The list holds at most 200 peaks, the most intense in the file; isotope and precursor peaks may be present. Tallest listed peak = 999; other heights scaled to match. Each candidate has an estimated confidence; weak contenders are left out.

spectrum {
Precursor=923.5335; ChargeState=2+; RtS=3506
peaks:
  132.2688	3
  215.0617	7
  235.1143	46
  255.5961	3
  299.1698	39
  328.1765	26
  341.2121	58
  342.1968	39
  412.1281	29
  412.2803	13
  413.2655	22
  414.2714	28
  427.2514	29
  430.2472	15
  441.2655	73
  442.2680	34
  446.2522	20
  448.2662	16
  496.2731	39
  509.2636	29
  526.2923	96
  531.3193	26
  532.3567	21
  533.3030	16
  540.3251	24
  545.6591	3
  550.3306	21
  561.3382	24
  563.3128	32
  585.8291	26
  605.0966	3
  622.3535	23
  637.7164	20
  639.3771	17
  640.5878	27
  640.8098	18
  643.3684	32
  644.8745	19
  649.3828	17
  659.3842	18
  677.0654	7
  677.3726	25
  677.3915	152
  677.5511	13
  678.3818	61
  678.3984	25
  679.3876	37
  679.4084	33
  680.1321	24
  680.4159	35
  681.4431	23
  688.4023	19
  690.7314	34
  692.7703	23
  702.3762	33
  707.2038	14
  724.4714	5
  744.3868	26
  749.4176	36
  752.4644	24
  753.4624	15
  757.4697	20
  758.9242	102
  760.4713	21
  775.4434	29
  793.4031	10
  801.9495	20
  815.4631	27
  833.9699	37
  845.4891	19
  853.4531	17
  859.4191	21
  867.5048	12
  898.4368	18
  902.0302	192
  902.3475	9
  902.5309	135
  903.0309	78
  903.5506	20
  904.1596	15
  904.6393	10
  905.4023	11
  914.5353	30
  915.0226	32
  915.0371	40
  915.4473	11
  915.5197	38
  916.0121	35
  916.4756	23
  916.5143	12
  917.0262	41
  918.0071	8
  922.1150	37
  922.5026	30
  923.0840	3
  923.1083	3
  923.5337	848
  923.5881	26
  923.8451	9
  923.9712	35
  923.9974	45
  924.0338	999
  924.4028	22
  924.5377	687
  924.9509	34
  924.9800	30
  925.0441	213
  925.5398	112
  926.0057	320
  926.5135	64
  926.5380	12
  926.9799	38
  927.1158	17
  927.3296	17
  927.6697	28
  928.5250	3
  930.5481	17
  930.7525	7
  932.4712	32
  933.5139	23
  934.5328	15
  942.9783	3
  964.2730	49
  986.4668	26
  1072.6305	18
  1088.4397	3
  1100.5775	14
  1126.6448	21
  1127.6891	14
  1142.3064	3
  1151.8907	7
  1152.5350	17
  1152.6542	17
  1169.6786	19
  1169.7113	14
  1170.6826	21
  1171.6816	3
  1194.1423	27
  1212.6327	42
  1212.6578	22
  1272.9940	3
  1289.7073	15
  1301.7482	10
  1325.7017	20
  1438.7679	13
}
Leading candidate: LLDVVHPAAKTLVDIAK[Carbamyl], long shot; alternatively LLDVVHPAAK[Carbamyl]TLVDIAK, long shot
The peaks do not settle the modification site.
Neutral mass: 1845.052 Da
Peak labels for the first candidate:
ion	m/z
y8	930.55
y10	1072.63
y11	1169.68
b3	342.20
b4	441.27
b5	540.33
b6	677.39
b8	845.49
b13 2+	679.41
y11-NH3	1152.65
y12-NH3	1289.71
y12-H2O 2+	644.87
y15-NH3 2+	801.95
b6-H2O	659.38
precursor-H2O 2+	914.54
precursor-NH3 2+	915.04
precursor 2+	923.53
b4 isotope	442.27
b6 isotope	678.40
y11 isotope	1170.68
y11 2nd isotope	1171.68

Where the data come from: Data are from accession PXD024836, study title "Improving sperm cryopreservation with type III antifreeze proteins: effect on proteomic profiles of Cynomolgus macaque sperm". Sample details: organism: Macaca fascicularis; material: sperm. The sample was digested using trypsin. Mass spectrometer: timsTOF Pro.